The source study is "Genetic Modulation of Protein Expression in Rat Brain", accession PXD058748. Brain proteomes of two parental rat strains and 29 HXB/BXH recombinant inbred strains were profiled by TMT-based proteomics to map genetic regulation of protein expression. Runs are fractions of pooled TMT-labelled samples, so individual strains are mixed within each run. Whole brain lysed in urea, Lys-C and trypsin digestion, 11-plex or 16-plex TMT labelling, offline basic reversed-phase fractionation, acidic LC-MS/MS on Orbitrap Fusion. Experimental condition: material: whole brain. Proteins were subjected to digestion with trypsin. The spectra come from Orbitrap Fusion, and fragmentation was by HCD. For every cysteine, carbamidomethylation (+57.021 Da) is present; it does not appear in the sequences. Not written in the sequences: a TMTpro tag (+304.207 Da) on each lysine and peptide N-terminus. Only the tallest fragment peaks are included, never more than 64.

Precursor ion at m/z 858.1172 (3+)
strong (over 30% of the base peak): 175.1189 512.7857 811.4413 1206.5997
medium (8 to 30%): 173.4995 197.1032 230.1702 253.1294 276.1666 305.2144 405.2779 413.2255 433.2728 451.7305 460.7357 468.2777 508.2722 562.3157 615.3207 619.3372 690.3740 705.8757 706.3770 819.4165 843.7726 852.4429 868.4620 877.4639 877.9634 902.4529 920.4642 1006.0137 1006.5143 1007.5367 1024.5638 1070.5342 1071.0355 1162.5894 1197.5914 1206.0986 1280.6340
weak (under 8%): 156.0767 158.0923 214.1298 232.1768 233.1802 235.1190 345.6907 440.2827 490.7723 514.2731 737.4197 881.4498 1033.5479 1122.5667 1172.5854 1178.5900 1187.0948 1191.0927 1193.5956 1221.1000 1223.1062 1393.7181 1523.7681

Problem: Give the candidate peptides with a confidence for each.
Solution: QEGAETLELSADGRPVTTHTR (99%)

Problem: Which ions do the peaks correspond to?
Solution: y9^2+ = 512.7857, y7 = 811.4413, y1 = 175.1189, y9 = 1024.5638, b1 = 433.2728, y19^2+ isotope = 1006.5143, cleaved tag = 305.2144, prec-NH3^3+ = 852.4429, y9-NH3 = 1007.5367, b4 = 690.3740, b6 = 920.4642, b5 = 819.4165, y13^2+ isotope = 706.3770, y20^2+ isotope = 1071.0355, y16^2+ isotope = 877.9634, y13^2+ = 705.8757, b2 = 562.3157, b8 = 1162.5894, y19^2+ = 1006.0137, b6-H2O = 902.4529, y5 = 615.3207, y16-H2O^2+ = 868.4620, y2 = 276.1666, y12-NH3 = 1280.6340, y20^2+ = 1070.5342, a1 = 405.2779, b3 = 619.3372, y16^2+ = 877.4639, y3 = 413.2255, b7 = 1033.5479, b14^2+ = 881.4498, y4 = 514.2731, y10-NH3 = 1122.5667, GR internal = 214.1298, y13-NH3 = 1393.7181, y1-NH3 = 158.0923, y11-NH3 = 1193.5956, b20-NH3^2+ = 1191.0927